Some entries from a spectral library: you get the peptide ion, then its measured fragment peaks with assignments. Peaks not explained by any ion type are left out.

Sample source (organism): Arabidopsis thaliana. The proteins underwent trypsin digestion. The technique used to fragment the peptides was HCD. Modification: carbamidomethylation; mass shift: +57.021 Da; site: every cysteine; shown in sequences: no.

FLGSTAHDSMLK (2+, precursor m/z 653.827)
- (120.080, 100) "imm(F)"
- (129.102, 9) "y1-H2O"
- (130.086, 8) "y1-NH3"
- (147.112, 17) "y1"
- (233.164, 63) "a2"
- (253.093, 6) "internal HD"
- (260.196, 6) "y2"
- (261.159, 15) "b2"
- (478.270, 11) "y4"
- (593.295, 8) "y5"
- (730.356, 17) "y6"
- (801.395, 9) "y7"
- (902.444, 9) "y8"
- (916.423, 6) "b9"
- (989.470, 5) "y9"
- (1028.487, 7) "y10-H2O"
- (1046.490, 49) "y10"
Confidence: 0.99